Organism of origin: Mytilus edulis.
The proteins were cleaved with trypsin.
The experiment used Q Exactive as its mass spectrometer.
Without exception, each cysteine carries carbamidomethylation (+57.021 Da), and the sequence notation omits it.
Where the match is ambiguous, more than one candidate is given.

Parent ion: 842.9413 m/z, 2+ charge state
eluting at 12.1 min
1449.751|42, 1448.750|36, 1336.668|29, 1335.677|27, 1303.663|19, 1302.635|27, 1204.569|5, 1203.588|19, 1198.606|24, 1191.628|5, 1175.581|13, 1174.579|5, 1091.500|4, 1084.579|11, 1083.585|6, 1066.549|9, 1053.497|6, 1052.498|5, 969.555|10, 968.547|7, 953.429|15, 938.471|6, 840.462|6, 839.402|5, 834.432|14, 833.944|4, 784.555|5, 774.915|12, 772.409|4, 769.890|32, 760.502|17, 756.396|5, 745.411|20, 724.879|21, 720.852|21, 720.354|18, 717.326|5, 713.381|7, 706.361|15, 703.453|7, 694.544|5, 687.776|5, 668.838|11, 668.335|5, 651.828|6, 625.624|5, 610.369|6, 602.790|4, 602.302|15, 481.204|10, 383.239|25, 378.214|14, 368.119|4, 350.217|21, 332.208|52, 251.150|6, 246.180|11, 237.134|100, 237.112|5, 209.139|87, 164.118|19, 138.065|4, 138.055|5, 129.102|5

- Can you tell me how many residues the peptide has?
  A total of 14 residues.

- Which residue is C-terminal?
  K, lysine.

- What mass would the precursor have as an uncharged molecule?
  It comes to 1683.868 Da, via (m/z − 1.00728) × 2.

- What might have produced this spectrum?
  HVLHDDKTEVQHVK, very strong

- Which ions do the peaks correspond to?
  129.10 -> y1-H2O, 209.14 -> a2, 237.13 -> b2, 246.18 -> y2, 251.15 -> internal LH, 332.21 -> b3-H2O, 350.22 -> b3, 368.12 -> internal HDD, 383.24 -> y3, 481.20 -> internal LHDD, 602.30 -> b5, 610.37 -> y5, 651.83 -> b11++, 668.34 -> y11++, 717.33 -> b6, 720.35 -> b12++, 720.85 -> b12++ iso1, 724.88 -> y12++, 769.89 -> b13++, 833.94 -> parent-H2O++, 834.43 -> parent-NH3++, 840.46 -> y7, 968.55 -> y8, 1066.55 -> y9-NH3, 1083.59 -> y9, 1174.58 -> b10, 1198.61 -> y10, 1302.64 -> b11, 1335.68 -> y11, 1448.75 -> y12, 1449.75 -> y12 iso1

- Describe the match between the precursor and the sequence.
  The m/z calculates to 842.9419, so the error is -0.7 ppm.

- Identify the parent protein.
  Winged helix-turn-helix domain-containing protein (MEDL_20272, A0A8S3RBI2), residues 289 to 302 (other genes whose proteins hold it: 2).

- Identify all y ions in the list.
  y2, y3, y5, y7, y8, y9, y10, y11 and y12.

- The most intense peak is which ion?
  m/z 237.134, ion b2, the first 2 residues (HV), charge 1+.